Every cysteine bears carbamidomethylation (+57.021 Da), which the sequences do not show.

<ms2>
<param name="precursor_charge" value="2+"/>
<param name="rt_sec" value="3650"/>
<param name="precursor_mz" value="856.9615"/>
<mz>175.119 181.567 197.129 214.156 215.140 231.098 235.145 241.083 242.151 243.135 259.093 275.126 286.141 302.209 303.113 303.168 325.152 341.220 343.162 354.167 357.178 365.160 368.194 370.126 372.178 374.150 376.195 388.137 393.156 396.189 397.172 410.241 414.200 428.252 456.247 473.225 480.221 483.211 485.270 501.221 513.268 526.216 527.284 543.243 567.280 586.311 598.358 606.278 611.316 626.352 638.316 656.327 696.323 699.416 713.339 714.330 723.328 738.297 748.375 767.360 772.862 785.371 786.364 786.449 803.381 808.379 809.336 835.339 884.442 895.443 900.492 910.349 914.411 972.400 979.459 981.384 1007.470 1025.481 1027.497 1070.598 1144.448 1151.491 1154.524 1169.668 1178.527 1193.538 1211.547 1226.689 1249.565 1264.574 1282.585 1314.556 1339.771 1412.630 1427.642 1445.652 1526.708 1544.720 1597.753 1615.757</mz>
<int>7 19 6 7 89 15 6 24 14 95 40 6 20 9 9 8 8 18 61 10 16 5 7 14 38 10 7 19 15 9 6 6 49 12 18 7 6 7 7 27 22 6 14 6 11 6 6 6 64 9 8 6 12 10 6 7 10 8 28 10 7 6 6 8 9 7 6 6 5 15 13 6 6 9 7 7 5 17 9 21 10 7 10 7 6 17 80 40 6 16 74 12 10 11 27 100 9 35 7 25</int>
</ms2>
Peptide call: GMNALGVK(ac)NSPLLSNR [very likely, 90%]
PTMs: acetylation on K8
Formula: C72H125N23O23S
Monoisotopic mass: 1711.9039 Da
Explained intensity: 9%
Bonds covered: 10 of 15
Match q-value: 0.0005
Species: Saccharomyces cerevisiae
Residues the ladder does not order: G1-N3, P11-L13, S14-N15
Labelled peaks: 175.119 y1, 303.113 b3, 374.150 b4, 376.195 y3, 527.284 y9-NH3(2+), 699.416 y6, 786.449 y7, 900.492 y8, 1070.598 y9, 1169.668 y10, 1226.689 y11, 1339.771 y12

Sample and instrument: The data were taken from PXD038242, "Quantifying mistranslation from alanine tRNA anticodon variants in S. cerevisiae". Sample organism: Saccharomyces cerevisiae. Conditions of this sample: material: cells; medium: medium lacking leucine and uracil. Enzyme used for proteolysis: trypsin. Acquisition details: instrument Orbitrap Eclipse, fragmentation HCD.